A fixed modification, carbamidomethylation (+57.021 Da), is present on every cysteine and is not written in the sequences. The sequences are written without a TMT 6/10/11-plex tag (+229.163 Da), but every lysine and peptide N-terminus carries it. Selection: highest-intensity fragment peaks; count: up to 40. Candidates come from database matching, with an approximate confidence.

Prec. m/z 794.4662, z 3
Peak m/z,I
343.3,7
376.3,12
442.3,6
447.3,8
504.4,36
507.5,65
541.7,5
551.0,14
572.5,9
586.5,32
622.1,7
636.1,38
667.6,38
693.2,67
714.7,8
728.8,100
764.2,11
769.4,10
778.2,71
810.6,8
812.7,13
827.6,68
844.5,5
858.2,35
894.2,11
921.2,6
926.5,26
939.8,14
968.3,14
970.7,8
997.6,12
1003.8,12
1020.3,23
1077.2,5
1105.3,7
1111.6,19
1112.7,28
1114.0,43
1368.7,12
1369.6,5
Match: IVVKDSAVNAVCYGAK
Reliability: 99%
Could also be: none in contention
Mods: only the fixed ones
Precursor error: +0.5 ppm
Intensity explained: 82%
Cleavages seen: 14 of 15
Species: Saccharomyces cerevisiae
Neutral mass: 2380.377 Da
Order not shown by the fragments: K4-D5
Identified fragments: 343.3 b1, 376.3 y1, 442.3 b2, 447.3 y2, 504.4 y3, 507.5 b5 2+, 551.0 b6 2+, 586.5 b7 2+, 636.1 b8 2+, 667.6 y4, 693.2 b9 2+, 728.8 b10 2+, 769.4 b11-H2O 2+ or b11-NH3 2+, 778.2 b11 2+, 827.6 y5, 858.2 b12 2+, 921.2 y13 2+, 926.5 y6, 939.8 b13 2+, 968.3 b14 2+, 970.7 y14 2+, 997.6 y7, 1003.8 b15 2+, 1020.3 y15 2+, 1111.6 y8, 1368.7 y11, 1369.6 y11 13C

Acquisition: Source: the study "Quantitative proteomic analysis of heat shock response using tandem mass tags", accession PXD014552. Sample origin: Saccharomyces cerevisiae. Sample conditions: run type: fraction series; method: TMT 2-plex, multinotch SPS-MS3, Orbitrap Fusion; fraction: super-fraction 5. Fragments were measured at unit resolution, so match them within 0.5 m/z.